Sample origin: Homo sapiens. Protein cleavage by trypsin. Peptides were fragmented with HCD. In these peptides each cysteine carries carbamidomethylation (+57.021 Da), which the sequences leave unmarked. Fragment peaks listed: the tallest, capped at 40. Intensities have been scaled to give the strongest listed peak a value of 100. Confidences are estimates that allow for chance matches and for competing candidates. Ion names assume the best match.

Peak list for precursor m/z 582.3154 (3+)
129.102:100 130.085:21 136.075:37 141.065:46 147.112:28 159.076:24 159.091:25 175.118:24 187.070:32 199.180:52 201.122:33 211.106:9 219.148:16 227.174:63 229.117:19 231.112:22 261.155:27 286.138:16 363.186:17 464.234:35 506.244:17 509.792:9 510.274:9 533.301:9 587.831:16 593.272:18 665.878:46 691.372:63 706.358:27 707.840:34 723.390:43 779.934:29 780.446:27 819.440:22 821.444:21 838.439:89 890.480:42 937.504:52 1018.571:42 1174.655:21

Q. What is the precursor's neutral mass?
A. 1743.924 Da, which is the difference m/z − 1.00728 multiplied by 3.

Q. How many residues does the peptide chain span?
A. It has 17 residues.

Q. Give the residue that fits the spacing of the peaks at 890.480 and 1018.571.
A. For a gap of 128.091, the match is lysine (K), with residue mass 128.095.

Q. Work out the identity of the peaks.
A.
| m/z | ion |
|---|---|
| 147.112 | y1+ |
| 363.186 | y3+ |
| 464.234 | y4+ |
| 593.272 | y5+ |
| 706.358 | y6+ |
| 819.440 | y7+ |
| 890.480 | y8+ |
| 1018.571 | y9+ |
| 509.792 | y9++ |
| 1174.655 | y11+ |
| 587.831 | y11++ |
| 665.878 | y13++ |
| 723.390 | y14++ |
| 779.934 | y15++ |
| 187.070 | b2+ |
| 129.102 | y1-H2O+ |
| 130.085 | y1-NH3+ |
| 159.076 | a2+ |
| 199.180 | internal-LL-CO |
| 201.122 | internal-DL-CO |
| 227.174 | internal-LL |
| 229.117 | internal-DL |
| 286.138 | internal-LDG |

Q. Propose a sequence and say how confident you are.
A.
#1 ADLDGVGVKALLETSEK: firm, 99%

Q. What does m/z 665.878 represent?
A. The peak at m/z 665.878 is y13++: the last 13 residues (GVGVKALLETSEK), charge 2+.

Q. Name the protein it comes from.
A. Pro-epidermal growth factor (EGF, P01133), residues 185 to 201.

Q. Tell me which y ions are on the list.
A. y1, y3, y4, y5, y6, y7, y8, y9, y11, y13, y14 and y15.

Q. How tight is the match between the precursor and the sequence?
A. The deviation from the calculated m/z of 582.3158 is -0.6 ppm.